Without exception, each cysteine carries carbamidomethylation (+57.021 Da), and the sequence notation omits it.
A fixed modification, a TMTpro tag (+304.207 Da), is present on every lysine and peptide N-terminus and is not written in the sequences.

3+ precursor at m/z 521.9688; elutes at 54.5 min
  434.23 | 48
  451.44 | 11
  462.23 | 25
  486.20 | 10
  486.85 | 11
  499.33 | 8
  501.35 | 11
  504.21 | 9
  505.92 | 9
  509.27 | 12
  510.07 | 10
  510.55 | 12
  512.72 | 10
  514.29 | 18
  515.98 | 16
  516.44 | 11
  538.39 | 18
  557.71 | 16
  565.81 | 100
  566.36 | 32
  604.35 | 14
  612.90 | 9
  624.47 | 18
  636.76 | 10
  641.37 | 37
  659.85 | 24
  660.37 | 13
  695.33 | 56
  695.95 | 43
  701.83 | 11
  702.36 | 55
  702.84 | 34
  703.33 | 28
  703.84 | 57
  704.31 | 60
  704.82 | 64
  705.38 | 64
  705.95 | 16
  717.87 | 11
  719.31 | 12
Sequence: ELGYRPNLAAR
Confidence: 99%
Alternatives: n/a
Chemical formula: C63[13C]7H115N19[15N]2O19 | Theoretical neutral mass: 1562.8854 Da | Mass error: -0.5 ppm | From protein: Putative LacI-family transcriptional regulator (KY5_1444, A0A291Q4C8) | Order not shown by the fragments: Y4-R5, P6-L8
Annotated peaks:
  434.23 | 48 b1
  451.44 | 11 unassigned
  462.23 | 25 b5^2
  486.20 | 10 unassigned
  486.85 | 11 unassigned
  499.33 | 8 unassigned
  501.35 | 11 unassigned
  504.21 | 9 unassigned
  505.92 | 9 unassigned
  509.27 | 12 y9^2
  510.07 | 10 unassigned
  510.55 | 12 unassigned
  512.72 | 10 unassigned
  514.29 | 18 unassigned
  515.98 | 16 unassigned
  516.44 | 11 unassigned
  538.39 | 18 unassigned
  557.71 | 16 unassigned
  565.81 | 100 y10^2
  566.36 | 32 unassigned
  604.35 | 14 b3
  612.90 | 9 unassigned
  624.47 | 18 b8^2
  636.76 | 10 unassigned
  641.37 | 37 y6
  659.85 | 24 b9^2
  660.37 | 13 unassigned
  695.33 | 56 b10^2
  695.95 | 43 unassigned
  701.83 | 11 unassigned
  702.36 | 55 unassigned
  702.84 | 34 unassigned
  703.33 | 28 unassigned
  703.84 | 57 unassigned
  704.31 | 60 unassigned
  704.82 | 64 unassigned
  705.38 | 64 unassigned
  705.95 | 16 unassigned
  717.87 | 11 unassigned
  719.31 | 12 unassigned

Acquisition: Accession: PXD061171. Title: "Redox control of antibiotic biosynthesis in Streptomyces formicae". The sample material stems from Streptomyces formicae. The sample: material: whole-cell biomass; medium: SFM agar; time: 5 days growth. Enzyme: trypsin. Spectra were acquired by CID fragmentation; the instrument was Orbitrap Eclipse. Expect fragment mass errors of up to 0.5 m/z.